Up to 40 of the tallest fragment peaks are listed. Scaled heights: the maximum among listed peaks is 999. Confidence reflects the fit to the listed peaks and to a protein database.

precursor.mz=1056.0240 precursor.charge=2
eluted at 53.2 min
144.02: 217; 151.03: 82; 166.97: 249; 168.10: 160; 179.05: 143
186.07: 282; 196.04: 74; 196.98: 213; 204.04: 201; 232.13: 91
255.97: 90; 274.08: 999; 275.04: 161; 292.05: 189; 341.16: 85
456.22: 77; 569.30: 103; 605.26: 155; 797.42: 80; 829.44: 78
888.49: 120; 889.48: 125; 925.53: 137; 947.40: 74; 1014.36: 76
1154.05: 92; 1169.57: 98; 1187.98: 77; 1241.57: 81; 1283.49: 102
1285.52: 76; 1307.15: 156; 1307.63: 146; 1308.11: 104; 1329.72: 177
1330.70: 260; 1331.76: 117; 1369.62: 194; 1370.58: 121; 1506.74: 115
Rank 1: LSQEFHSLEDKLDLDH[Carbamidomethyl]K
Certainty: very low
Close rivals: LSQEFHSLEDKLDLDHK[Carbamidomethyl] (very low)
Too few site-determining ions to place the modification firmly.
Observed mass: 2110.033 Da
Ion assignments for the first candidate:
- y2, 341.16
- y3, 456.22
- y4, 569.30
- y6, 797.42
- y7, 925.53
- y9, 1169.57
- y11, 1369.62
- y12, 1506.74
- b5, 605.26
- b7, 829.44
- y11 isotope, 1370.58

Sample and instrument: The sample was digested using trypsin. The technique used to fragment the peptides was HCD. Low-resolution MS/MS; allow 0.5 m/z on fragment masses.